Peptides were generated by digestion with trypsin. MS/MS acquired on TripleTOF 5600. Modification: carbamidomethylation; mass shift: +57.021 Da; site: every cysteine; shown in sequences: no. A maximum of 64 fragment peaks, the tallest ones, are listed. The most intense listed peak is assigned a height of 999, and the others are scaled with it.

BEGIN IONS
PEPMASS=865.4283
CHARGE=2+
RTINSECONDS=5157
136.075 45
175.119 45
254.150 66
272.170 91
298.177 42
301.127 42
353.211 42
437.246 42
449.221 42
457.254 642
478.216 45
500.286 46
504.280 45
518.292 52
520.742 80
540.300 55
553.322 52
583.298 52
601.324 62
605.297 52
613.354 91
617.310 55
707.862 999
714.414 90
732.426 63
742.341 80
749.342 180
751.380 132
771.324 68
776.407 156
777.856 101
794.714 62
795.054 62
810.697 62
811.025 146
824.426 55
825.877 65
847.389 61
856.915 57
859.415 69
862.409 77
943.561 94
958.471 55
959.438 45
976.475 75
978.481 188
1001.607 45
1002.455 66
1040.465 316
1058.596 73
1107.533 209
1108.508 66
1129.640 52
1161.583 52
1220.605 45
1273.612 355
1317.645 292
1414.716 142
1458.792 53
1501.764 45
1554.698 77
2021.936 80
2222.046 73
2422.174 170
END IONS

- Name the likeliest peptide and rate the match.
  DISPPLEW(+15.99)YGVPGGAR
ID confidence: 90%

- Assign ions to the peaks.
  imm. Y 136.08; y1 175.12; int GVP 254.15; int ISP 298.18; y5 457.25; y13 2+ 707.86; y14 2+ 751.38; y8 776.41; parent-NH3 2+ 856.92; y9 978.48; y10 1107.53; y11 1220.61; b11 1273.61; y12 1317.65; y13 1414.72; y14 1501.76